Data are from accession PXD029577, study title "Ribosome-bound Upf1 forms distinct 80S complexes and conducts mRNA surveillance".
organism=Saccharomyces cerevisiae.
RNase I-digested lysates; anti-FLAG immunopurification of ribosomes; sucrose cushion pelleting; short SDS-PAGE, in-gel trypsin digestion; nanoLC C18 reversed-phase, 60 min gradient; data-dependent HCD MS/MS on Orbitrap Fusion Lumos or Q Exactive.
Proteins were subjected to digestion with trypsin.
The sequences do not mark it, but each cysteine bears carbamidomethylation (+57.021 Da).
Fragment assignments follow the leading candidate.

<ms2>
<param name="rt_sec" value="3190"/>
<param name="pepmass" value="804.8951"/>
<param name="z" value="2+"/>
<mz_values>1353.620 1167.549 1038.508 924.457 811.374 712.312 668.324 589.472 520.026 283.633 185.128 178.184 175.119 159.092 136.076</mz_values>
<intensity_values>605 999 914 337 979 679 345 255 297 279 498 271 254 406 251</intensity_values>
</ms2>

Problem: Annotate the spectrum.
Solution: 159.092 -> imm(W) | 175.119 -> y1 | 185.128 -> b2 | 712.312 -> y5 | 811.374 -> y6 | 924.457 -> y7 | 1038.508 -> y8 | 1167.549 -> y9 | 1353.620 -> y10

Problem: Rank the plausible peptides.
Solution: IAAWENIVECTFR
Conf.: firm

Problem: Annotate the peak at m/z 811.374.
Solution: Ion: y6. m/z: 811.374. Corresponds to the last 6 residues (VECTFR), charge 1+.

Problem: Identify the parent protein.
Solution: Y' element ATP-dependent helicase YJL225C (YJL225C, P40889), residues 767 to 779; number of other genes with the same peptide: 15.

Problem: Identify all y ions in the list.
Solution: y1, y5, y6, y7, y8, y9 and y10.